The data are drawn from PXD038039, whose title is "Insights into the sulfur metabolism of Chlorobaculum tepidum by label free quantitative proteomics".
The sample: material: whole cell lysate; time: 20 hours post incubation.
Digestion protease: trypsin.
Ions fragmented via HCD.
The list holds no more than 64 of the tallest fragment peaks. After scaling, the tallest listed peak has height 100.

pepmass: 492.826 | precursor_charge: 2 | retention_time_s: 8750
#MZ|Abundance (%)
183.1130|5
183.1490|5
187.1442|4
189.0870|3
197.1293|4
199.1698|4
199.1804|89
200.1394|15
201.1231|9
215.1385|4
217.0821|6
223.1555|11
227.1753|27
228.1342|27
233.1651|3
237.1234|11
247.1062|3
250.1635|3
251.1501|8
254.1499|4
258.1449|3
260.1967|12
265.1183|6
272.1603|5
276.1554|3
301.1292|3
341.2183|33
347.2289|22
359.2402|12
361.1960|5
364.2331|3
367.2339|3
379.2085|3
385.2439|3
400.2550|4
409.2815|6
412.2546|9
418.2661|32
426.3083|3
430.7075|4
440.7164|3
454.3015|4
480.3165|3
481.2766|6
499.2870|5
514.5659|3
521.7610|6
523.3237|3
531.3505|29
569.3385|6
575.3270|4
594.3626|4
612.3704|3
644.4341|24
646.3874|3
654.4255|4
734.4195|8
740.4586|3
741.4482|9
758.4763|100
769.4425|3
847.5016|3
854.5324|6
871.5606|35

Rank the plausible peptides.
ILNLIASLK
Certainty: 99%

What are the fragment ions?
y2 +LK (260.1967) | y3 +S (347.2289) | y4 +A (418.2661) | y5 +I (531.3505) | y6 +L (644.4341) | y7 +N (758.4763) | y8 +L (871.5606) | b2 +IL (227.1753) | b3 +N (341.2183) | b4 +L (454.3015) | y4-H2O (400.2550) | y4-NH3^2 (201.1231) | y7-NH3 (741.4482) | y8-NH3 (854.5324) | a2 (199.1804) | a4 (426.3083) | internal-LN-CO (200.1394) | internal-LN (228.1342) | internal-IAS-H2O (254.1499) | internal-IAS (272.1603) | internal-LIAS (385.2439) | internal-NLIA (412.2546)

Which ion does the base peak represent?
Peak m/z 758.4763 -> y7: the last 7 residues (NLIASLK), charge 1+.